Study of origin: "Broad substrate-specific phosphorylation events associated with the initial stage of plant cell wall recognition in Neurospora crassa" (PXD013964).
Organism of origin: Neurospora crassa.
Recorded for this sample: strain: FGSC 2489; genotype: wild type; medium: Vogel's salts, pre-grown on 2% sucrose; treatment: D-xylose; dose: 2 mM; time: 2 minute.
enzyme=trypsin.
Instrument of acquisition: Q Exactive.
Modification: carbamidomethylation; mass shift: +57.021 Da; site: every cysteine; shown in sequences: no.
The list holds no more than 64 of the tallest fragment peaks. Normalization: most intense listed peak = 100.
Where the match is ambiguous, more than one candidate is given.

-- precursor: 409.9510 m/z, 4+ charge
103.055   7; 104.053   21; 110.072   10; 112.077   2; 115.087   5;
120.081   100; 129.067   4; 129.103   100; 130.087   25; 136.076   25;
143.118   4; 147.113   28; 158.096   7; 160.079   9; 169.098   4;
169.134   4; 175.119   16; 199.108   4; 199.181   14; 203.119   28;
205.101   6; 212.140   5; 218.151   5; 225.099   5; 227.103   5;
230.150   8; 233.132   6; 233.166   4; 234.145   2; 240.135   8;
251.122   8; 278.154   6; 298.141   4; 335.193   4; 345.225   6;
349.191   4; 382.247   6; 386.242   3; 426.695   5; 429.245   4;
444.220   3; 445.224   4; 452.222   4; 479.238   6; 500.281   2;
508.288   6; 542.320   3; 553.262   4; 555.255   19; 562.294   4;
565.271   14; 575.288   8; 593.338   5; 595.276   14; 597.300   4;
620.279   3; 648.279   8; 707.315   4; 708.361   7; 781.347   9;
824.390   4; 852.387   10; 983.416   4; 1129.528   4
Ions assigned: 147.11: y_1 +K; 278.15: y_2 +M; 349.19: y_3 +A; 575.29: y_5 +PE; 452.22: y_8^2+ +GRD; 1129.53: y_10 +PE; 565.27: y_10^2+; 129.10: y_1-18; 130.09: y_1-17; 251.12: a_2; 298.14: internal PEA; 555.26: internal PEGRD; 104.05: imm. M; 120.08: imm. F
Top candidate: FMTKPEGRDPEAMK (90%)
Mods: none
Molecular formula: C70H113N19O22S2
Calculated mass: 1635.7749 Da
Protein match: S-methyl-5'-thioadenosine phosphorylase (NCU03963, Q7RZA5)
Residues: 284-297
Protein's organism: Neurospora crassa
Precursor neutral mass: 1635.775 Da
Order not shown by the fragments: F1-K4, P5-E6, G7-D9, P10-E11